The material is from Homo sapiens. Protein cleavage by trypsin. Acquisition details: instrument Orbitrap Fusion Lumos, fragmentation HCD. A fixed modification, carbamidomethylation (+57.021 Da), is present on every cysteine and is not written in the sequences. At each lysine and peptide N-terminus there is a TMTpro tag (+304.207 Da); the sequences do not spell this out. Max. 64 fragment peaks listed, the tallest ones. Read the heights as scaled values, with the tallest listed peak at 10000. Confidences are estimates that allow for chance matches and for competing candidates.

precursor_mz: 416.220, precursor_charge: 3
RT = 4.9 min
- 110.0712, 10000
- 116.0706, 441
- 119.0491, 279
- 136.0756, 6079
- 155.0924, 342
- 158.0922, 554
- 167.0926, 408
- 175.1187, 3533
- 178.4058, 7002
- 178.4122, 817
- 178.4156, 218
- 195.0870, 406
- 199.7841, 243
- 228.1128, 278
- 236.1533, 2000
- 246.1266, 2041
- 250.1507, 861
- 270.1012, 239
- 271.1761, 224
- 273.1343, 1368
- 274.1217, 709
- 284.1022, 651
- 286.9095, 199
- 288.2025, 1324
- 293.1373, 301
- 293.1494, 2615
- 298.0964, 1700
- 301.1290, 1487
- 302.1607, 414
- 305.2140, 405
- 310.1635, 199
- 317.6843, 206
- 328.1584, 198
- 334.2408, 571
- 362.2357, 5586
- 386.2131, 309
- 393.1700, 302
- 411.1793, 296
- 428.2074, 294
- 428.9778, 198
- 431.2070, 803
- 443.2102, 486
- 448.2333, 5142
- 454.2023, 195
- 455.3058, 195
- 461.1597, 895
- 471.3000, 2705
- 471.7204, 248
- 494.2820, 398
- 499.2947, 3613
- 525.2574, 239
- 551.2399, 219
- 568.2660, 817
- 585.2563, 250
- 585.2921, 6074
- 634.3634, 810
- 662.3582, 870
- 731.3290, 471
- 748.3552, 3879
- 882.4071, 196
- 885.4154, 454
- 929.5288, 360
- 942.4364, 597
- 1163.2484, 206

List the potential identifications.
GHYHCLR
Est. probability: 99%

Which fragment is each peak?
175.12 -> y1 +R, 288.20 -> y2 +L, 448.23 -> y3 +C, 585.29 -> y4 +H, 293.15 -> y4++, 748.36 -> y5 +Y, 885.42 -> y6 +H, 443.21 -> y6++, 362.24 -> b1 +G, 499.29 -> b2 +H, 250.15 -> b2++, 662.36 -> b3 +Y, 158.09 -> y1-NH3, 271.18 -> y2-NH3, 431.21 -> y3-NH3, 568.27 -> y4-NH3, 731.33 -> y5-NH3, 334.24 -> a1, 471.30 -> a2, 634.36 -> a3, 246.13 -> int CL-CO, 270.10 -> int HC-CO, 273.13 -> int HY-CO, 274.12 -> int CL, 298.10 -> int HC, 301.13 -> int HY, 411.18 -> int HCL, 461.16 -> int YHC, 110.07 -> imm. H, 136.08 -> imm. Y, 305.21 -> tag ion